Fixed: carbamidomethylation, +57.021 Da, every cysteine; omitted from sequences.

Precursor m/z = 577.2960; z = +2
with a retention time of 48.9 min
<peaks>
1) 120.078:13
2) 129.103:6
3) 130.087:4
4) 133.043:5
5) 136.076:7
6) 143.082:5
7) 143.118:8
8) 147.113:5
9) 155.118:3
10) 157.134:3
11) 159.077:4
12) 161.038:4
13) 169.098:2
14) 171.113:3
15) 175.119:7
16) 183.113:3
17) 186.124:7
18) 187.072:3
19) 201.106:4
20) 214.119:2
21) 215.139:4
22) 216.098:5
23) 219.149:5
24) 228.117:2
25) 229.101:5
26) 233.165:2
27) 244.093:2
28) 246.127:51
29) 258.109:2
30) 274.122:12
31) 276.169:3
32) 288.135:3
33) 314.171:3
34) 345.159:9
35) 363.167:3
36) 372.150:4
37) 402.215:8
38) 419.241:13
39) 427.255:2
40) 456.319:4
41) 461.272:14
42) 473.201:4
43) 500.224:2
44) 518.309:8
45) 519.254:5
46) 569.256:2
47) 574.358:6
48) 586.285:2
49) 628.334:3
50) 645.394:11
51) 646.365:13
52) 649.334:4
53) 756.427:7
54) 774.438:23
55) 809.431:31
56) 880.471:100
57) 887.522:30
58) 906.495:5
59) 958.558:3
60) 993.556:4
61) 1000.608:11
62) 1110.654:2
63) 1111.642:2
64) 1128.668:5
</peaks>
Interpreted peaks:
ion	m/z
y1	175.119
y3	419.241
y4	518.309
y5	646.365
y6	809.431
y7	880.471
y8	993.556
b2	274.122
b3	345.159
y3-NH3	402.215
a1	133.043
a2	246.127
AYQ internal	363.167
imm(Y)	136.076
First choice: CIAYQVPFR
Probability correct: 99%
Modifications: only the fixed ones | Formula: C53H80N14O13S | Calculated monoisotopic mass: 1152.5750 Da | Intensity explained: 50% | Protein match: Lysine--tRNA ligase (lysS, A0AAE6IV12) | Protein positions: 375-383 | Peptide ends: one end was not made by the enzyme

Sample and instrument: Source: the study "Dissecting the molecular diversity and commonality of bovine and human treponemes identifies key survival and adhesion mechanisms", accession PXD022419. Experimental condition: organism: Treponema phagedenis; material: cell pellet. The digestion used trypsin. The peptides were measured on Q Exactive.